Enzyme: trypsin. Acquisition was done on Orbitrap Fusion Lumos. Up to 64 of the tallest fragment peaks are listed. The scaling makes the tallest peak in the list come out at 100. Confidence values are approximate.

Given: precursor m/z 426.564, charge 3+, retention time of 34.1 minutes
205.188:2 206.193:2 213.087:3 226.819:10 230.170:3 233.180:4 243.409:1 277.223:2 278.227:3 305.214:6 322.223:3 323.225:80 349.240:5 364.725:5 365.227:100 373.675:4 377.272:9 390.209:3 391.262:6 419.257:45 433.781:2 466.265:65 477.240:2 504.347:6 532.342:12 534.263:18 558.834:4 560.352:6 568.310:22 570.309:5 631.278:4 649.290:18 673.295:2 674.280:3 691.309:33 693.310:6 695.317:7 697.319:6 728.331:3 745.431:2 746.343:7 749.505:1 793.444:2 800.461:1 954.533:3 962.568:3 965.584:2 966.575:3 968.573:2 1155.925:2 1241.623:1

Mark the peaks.
390.21 is y3, 477.24 is y4, 534.26 is y5, 649.29 is y6, 746.34 is y7, 373.68 is y7²⁺, 419.26 is b1, 532.34 is b2, 631.28 is y6-H2O, 728.33 is y7-H2O, 391.26 is a1, 504.35 is a2, 305.21 is tag ion

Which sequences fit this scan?
1) (+304.21)-NLPDGSSQR (very high)

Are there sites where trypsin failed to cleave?
No.

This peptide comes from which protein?
Similar to cell wall-associated protein wapA (Bd0109, Q6MRH5), residues 179 to 187.